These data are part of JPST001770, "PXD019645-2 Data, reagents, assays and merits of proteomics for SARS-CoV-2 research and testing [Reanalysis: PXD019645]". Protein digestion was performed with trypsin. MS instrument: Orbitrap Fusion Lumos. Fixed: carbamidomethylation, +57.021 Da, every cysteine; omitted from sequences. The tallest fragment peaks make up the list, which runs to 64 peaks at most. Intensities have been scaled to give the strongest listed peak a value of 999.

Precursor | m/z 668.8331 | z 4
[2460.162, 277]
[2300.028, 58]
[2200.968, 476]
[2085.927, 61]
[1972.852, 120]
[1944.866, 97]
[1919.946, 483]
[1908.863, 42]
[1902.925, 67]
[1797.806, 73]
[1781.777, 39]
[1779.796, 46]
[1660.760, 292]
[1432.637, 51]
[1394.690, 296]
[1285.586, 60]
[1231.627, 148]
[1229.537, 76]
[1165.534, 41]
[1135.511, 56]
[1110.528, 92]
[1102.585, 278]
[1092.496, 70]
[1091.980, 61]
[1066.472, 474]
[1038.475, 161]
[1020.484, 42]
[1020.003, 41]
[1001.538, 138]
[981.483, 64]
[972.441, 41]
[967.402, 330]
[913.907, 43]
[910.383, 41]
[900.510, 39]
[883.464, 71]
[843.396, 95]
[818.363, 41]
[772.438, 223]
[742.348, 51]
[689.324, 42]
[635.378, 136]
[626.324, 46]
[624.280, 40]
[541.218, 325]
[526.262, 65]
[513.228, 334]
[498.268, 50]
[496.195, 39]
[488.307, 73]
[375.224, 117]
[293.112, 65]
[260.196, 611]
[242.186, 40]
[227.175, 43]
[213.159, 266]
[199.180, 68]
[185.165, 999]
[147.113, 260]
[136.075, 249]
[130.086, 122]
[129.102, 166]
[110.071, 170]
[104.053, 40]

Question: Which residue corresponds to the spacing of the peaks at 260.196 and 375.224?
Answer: gap=115.028; residue=aspartate (D); residue mass=115.027

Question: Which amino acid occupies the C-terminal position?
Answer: K, lysine.

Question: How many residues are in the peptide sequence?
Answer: It contains 25 residues.

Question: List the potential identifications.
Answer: LVSGMQHPGSAGGVYETTQHFIDIK, probability 99%

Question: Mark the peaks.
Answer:
- 104.05: M immonium
- 110.07: H immonium
- 129.10: y1-H2O
- 130.09: y1-NH3
- 136.08: Y immonium
- 147.11: y1
- 185.17: a2
- 213.16: b2
- 242.19: y2-H2O
- 260.20: y2
- 293.11: int. YE
- 375.22: y3
- 488.31: y4
- 635.38: y5
- 772.44: y6
- 883.46: y7-NH3
- 1001.54: y8
- 1020.00: y19-H2O^2
- 1020.48: y19-NH3^2
- 1102.59: y9
- 1231.63: y10
- 1394.69: y11
- 1902.93: y18-NH3
- 1919.95: y18
- 2460.16: y23

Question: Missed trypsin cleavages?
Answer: Missed sites: 0.

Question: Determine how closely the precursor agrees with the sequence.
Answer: Theory gives m/z 668.8339; the error is then -1.2 ppm.

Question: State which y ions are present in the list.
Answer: y1, y2, y3, y4, y5, y6, y8, y9, y10, y11, y18 and y23.